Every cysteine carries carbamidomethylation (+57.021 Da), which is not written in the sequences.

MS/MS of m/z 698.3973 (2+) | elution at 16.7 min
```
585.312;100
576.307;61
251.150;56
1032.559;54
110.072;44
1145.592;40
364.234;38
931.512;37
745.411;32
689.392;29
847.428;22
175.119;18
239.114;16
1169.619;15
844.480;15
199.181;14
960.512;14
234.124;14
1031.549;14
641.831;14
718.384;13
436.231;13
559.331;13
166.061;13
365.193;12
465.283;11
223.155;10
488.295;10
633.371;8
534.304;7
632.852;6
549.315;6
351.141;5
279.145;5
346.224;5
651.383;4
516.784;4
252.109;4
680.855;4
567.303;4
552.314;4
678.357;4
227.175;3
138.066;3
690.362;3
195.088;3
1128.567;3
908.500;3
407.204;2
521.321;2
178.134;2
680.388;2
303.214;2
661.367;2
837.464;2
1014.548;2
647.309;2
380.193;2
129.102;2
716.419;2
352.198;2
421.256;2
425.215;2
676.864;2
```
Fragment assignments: 175.119 (y1 +R) | 303.214 (y2 +K) | 488.295 (y4 +GQ) | 559.331 (y5 +A) | 745.411 (y6 +W) | 844.480 (y7 +V) | 931.512 (y8 +S) | 1032.559 (y9 +T) | 516.784 (y9^2) | 1169.619 (y10 +H) | 585.312 (y10^2) | 227.175 (b2 +II) | 364.234 (b3 +H) | 465.283 (b4 +T) | 552.314 (b5 +S) | 651.383 (b6 +V) | 837.464 (b7 +W) | 908.500 (b8 +A) | 1014.548 (y9-H2O) | 576.307 (y10-H2O^2) | 632.852 (y11-H2O^2) | 346.224 (b3-H2O) | 534.304 (b5-H2O) | 633.371 (b6-H2O) | 199.181 (a2) | 689.392 (p-H2O^2) | 223.155 (internal IH-CO) | 239.114 (internal HT) | 251.150 (internal IH) | 352.198 (internal IHT) | 425.215 (internal HTSV) | 110.072 (imm(H))
Potential peptides:
  IIHTSVWAGQKR: 0.99
Modified residues: none; Precursor error: +1.3 ppm; Explained intensity: 73%

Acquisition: The sample was sourced from Homo sapiens. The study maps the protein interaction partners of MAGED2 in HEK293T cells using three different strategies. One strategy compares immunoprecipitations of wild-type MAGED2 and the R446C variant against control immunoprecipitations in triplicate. Enzymatic digestion was performed using trypsin. Fragmentation was done with HCD.